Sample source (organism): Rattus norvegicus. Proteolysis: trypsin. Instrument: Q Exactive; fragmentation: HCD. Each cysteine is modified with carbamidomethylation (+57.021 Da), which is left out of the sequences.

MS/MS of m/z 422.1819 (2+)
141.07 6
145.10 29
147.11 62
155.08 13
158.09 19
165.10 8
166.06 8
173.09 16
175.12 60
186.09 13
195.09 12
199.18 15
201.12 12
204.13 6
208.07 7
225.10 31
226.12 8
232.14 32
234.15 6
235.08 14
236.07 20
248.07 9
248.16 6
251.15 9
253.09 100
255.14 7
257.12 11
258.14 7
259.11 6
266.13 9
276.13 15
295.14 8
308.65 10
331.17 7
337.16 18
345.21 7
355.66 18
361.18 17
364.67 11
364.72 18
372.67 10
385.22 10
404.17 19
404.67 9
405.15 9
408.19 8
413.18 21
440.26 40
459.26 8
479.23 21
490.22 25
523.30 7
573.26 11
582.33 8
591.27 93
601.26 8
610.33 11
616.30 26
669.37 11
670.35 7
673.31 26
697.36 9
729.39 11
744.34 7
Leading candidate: DHTEEGR
How sure: high
Modifications: none | Elemental formula: C32H50N12O15 | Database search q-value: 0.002 | Measured neutral mass: 842.349 Da | Cleavage: one end was not made by the enzyme | Order taken from the database: none
Peak identities:
y1	175.12
y2	232.14
y3	361.18
y4	490.22
y5	591.27
y6++	364.67
b2	253.09
y1-NH3	158.09
y5-H2O	573.26
y6-H2O++	355.66
b2-H2O	235.08
a2	225.10
precursor-H2O++	413.18